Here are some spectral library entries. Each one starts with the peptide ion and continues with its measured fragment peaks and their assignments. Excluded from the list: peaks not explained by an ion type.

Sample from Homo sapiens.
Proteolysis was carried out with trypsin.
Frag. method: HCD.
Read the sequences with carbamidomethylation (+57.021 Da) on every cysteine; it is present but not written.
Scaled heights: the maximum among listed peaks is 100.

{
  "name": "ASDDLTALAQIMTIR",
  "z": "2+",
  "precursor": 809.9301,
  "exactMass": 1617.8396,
  "masses": [159.077, 175.120, 389.131, 389.253, 520.292, 633.375, 761.437, 832.478, 945.556, 986.489, 1016.596, 1117.650],
  "heights": [9, 54, 26, 30, 34, 10, 34, 100, 42, 11, 64, 68],
  "label": ["b2", "y1", "b4", "y3", "y4", "y5", "y6", "y7", "y8", "b10", "y9", "y10"]
}
Assignment confidence: confident, 99%

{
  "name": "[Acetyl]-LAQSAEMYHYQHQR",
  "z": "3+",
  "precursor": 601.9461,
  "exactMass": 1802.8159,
  "masses": [110.071, 128.107, 136.075, 175.119, 199.144, 200.102, 201.086, 209.128, 227.139, 288.118, 303.177, 355.196, 419.159, 424.219, 434.714, 440.234, 516.240, 568.293, 581.765, 637.277, 646.284, 681.800, 716.312, 725.318, 731.356, 780.344, 780.835, 789.349, 816.356, 824.868, 868.416, 1031.479, 1162.526, 1291.561, 1362.614],
  "heights": [7, 72, 7, 13, 44, 6, 9, 34, 26, 12, 15, 8, 3, 3, 13, 19, 12, 28, 16, 7, 20, 28, 6, 97, 45, 44, 100, 57, 3, 37, 40, 25, 12, 7, 3],
  "label": ["immonium H", "a1", "immonium Y", "y1", "a2", "AQ internal", "AE internal", "b2-18", "b2", "SAE internal", "y2", "b3", "SAEM internal", "b4-18", "y6(2+)", "y3", "y7(2+)", "y4", "y8(2+)", "y9-18(2+)", "y9(2+)", "y10(2+)", "y11-18(2+)", "y11(2+)", "y5", "y12-18(2+)", "y12-17(2+)", "y12(2+)", "y13-17(2+)", "y13(2+)", "y6", "y7", "y8", "y9", "y10"]
}
Assignment confidence: confident, 99%

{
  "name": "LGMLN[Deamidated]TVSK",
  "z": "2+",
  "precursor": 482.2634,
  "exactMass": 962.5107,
  "masses": [129.103, 130.087, 143.118, 147.113, 161.075, 171.113, 173.129, 187.109, 189.070, 199.072, 201.125, 216.135, 217.082, 217.138, 229.119, 234.146, 245.133, 270.146, 288.159, 298.140, 302.154, 312.155, 316.151, 330.167, 333.215, 360.159, 403.183, 416.253, 417.179, 434.263, 461.209, 531.280, 549.290, 644.368, 662.375, 775.408, 793.416, 832.423, 850.438],
  "heights": [18, 7, 19, 11, 4, 34, 4, 3, 5, 3, 7, 13, 5, 29, 4, 54, 6, 3, 2, 7, 15, 10, 3, 9, 21, 5, 3, 3, 5, 42, 5, 7, 53, 6, 79, 3, 37, 6, 100],
  "label": ["y1-18", "y1-17", "a2", "y1", "GM-28 internal", "b2", "TV-28 internal", "VS internal", "GM internal", "N[Deamidated]T-18 internal", "TV internal", "y2-18", "N[Deamidated]T internal", "ML-28 internal", "LN[Deamidated] internal", "y2", "ML internal", "TVS-18 internal", "TVS internal", "N[Deamidated]TV-18 internal", "b3", "LN[Deamidated]T-18 internal", "N[Deamidated]TV internal", "LN[Deamidated]T internal", "y3", "MLN[Deamidated] internal", "N[Deamidated]TVS internal", "y4-18", "GMLN[Deamidated] internal", "y4", "MLN[Deamidated]T internal", "y5-18", "y5", "y6-18", "y6", "y7-18", "y7", "y8-18", "y8"]
}
Assignment confidence: confident, 99%

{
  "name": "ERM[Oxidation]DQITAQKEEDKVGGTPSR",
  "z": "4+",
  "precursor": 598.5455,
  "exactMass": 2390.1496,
  "masses": [101.070, 329.635, 337.184, 338.639, 359.204, 401.232, 434.889, 436.697, 445.704, 458.749, 501.258, 517.273, 534.940, 548.212, 556.288, 574.294, 582.543, 582.794, 587.786, 594.040, 594.291, 606.626, 612.270, 625.633, 651.835, 673.362, 676.271, 706.856, 707.353, 715.864, 738.345, 738.842, 751.382, 789.355, 792.906, 793.398, 795.855, 801.906, 859.900, 890.397, 961.436, 1089.498],
  "heights": [4, 3, 6, 12, 13, 4, 3, 6, 9, 5, 4, 14, 5, 9, 4, 100, 31, 41, 15, 18, 31, 8, 4, 3, 25, 22, 34, 5, 16, 11, 5, 5, 25, 15, 4, 5, 12, 34, 19, 7, 7, 6],
  "label": ["immonium Q", "b5-18(2+)", "y7(2+)", "b5(2+)", "y3", "y8(2+)", "y12(3+)", "b7-18(2+)", "b7(2+)", "y9(2+)", "y14(3+)", "y5", "y15(3+)", "b4", "y6-18", "y6", "prec-64(4+)", "prec-64(4+)+i", "y11(2+)", "prec-18(4+)", "prec-17(4+)", "b15(3+)", "b5-64", "b16(3+)", "y12(2+)", "y7", "b5", "y13-18(2+)", "y13-17(2+)", "y13(2+)", "b12(2+)", "b12(2+)+i", "y14(2+)", "b6", "y15-18(2+)", "y15-17(2+)", "b13(2+)", "y15(2+)", "b14(2+)", "b7", "b8", "b9"]
}
Assignment confidence: confident, 99%

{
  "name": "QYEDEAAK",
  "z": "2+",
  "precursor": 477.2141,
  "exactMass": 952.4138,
  "masses": [101.072, 102.056, 129.103, 130.087, 136.076, 147.113, 200.140, 201.124, 218.150, 227.067, 245.077, 264.135, 274.119, 275.103, 289.187, 316.115, 356.109, 374.121, 400.221, 403.161, 404.145, 418.230, 445.157, 468.210, 515.248, 518.189, 533.258, 644.290, 647.232, 662.301, 718.269, 789.306, 807.318, 825.364],
  "heights": [13, 36, 45, 40, 56, 59, 10, 5, 51, 6, 22, 16, 13, 22, 36, 13, 12, 6, 15, 8, 4, 29, 5, 100, 4, 35, 56, 37, 27, 79, 33, 16, 4, 13],
  "label": ["a1", "immonium E", "y1-18", "y1-17", "immonium Y", "y1", "y2-18", "y2-17", "y2", "ED-18 internal", "ED internal", "a2", "b2-18", "b2-17", "y3", "DEA internal", "EDE-18 internal", "EDE internal", "y4-18", "b3-18", "b3-17", "y4", "EDEA internal", "prec-18(2+)", "y5-18", "b4-18", "y5", "y6-18", "b5-18", "y6", "b6-18", "b7-18", "b7", "y7"]
}
Assignment confidence: confident, 99%

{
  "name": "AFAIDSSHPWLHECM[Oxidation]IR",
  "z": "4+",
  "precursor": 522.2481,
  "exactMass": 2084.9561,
  "masses": [102.055, 110.071, 120.081, 157.133, 159.091, 175.119, 185.128, 191.118, 201.123, 219.113, 225.099, 229.117, 251.151, 284.138, 290.150, 427.155, 561.916, 595.266, 597.297, 629.297, 660.312, 724.311, 752.855, 784.855, 797.371, 810.376, 842.372, 861.366, 1193.589, 1257.584],
  "heights": [6, 27, 100, 38, 7, 15, 8, 51, 7, 22, 3, 8, 3, 5, 3, 7, 5, 4, 8, 16, 4, 3, 3, 4, 4, 9, 13, 5, 8, 6],
  "label": ["immonium E", "immonium H", "immonium F", "AI-28 internal", "immonium W", "y1", "AI internal", "a2", "ID-28 internal", "b2", "SH internal", "ID internal", "LH internal", "PW internal", "b3", "DSSH internal", "y13(3+)", "y4", "y9-64(2+)", "y9(2+)", "y5-64", "y5", "y12-64(2+)", "y12(2+)", "y6-64", "y13-64(2+)", "y13(2+)", "y6", "y9-64", "y9"]
}
Assignment confidence: confident, 99%